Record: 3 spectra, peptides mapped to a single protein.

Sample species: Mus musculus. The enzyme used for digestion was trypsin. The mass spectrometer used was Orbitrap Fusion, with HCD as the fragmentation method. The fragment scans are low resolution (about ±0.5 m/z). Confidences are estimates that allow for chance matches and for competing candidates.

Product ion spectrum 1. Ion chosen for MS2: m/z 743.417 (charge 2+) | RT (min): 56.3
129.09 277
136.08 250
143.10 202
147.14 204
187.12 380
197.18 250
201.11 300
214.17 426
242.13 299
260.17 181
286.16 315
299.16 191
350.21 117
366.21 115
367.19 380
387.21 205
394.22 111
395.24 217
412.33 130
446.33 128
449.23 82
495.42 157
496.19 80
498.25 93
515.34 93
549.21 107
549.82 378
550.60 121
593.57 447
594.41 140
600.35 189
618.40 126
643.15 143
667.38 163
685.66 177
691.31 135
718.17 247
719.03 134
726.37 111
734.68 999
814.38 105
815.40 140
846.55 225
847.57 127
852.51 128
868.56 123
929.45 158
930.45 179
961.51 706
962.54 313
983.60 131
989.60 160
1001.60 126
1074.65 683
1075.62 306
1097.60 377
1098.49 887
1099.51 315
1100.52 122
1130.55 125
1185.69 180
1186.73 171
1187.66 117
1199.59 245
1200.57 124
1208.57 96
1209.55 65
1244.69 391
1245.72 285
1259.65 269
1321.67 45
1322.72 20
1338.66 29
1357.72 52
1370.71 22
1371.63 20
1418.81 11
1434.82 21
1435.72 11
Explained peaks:
y1-H2O	129.09
y1	147.14
a2	214.17
b2	242.13
y2	260.17
b3	299.16
y7^2	367.19
b4-H2O	394.22
b4-NH3	395.24
b4	412.33
y4	446.33
y6-H2O	600.35
y6	618.40
p-H2O^2	734.68
y8	846.55
y8 iso1	847.57
b8	868.56
y9	961.51
y9 iso1	962.54
y10	1074.65
y10 iso1	1075.62
y11	1187.66
b12-H2O	1208.57
y12	1244.69
y12 iso1	1245.72
b13-H2O	1321.67
y13	1357.72
ID: QLGIIDNNTASVLK
Assignment confidence: very strong, 99%
Other possibilities: none found

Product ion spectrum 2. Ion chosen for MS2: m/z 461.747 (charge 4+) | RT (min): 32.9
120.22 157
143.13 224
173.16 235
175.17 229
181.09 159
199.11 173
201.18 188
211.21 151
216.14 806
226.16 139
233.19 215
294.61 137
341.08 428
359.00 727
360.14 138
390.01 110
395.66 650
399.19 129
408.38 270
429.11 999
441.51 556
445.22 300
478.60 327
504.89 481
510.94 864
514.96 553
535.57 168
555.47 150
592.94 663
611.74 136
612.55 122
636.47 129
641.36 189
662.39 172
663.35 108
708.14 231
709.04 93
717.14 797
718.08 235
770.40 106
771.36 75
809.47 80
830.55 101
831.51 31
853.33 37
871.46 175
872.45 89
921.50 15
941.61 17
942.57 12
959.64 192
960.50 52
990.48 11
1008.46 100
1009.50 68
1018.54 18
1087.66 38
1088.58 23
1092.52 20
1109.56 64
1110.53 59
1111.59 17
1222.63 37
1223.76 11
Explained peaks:
y1	175.17
b2-NH3	199.11
b2	216.14
y3	399.19
y10^3	408.38
y12^3 or b9-H2O^2	478.60
y8^2	504.89
y13^3	510.94
y9^2	555.47
y10^2	611.74
y5	641.36
y12-H2O^2	708.14
y12^2	717.14
y6	770.40
y7-H2O	853.33
y7	871.46
y7 iso1	872.45
y8	1008.46
y8 iso1	1009.50
y9	1109.56
y10	1222.63
y10 iso1	1223.76
ID: SQVPPLLTHTEELSHR
Assignment confidence: very strong, 99%
Other possibilities: none found

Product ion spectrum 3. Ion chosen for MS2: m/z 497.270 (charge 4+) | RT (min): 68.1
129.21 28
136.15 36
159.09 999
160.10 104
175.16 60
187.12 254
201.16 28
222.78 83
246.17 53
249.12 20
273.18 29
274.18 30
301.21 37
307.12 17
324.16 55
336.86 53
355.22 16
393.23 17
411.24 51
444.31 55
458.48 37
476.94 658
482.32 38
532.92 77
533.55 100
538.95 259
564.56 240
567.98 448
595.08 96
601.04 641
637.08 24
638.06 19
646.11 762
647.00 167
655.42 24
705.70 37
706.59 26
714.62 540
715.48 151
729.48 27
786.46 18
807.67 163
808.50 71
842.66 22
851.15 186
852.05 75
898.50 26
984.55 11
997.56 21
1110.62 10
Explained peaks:
imm. Y	136.15
imm. W	159.09
y1	175.16
b2	187.12
y3^2	222.78
y5^2	336.86
y3	444.31
y7^2	458.48
y11^3	476.94
y12^3	538.95
y9^2	564.56
y13^3	567.98
y14-H2O^3 or y14-NH3^3	595.08
y14^3	601.04
y10^2	646.11
y5-NH3	655.42
y11^2 or b12^2	714.62
y12^2	807.67
y13^2	851.15
y7-NH3	898.50
y8-NH3	997.56
ID: SVVSWHYLVNEIDRIR
Assignment confidence: very strong, 99%
Other possibilities: none found

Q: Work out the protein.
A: Dystonin (Dst, Q91ZU6).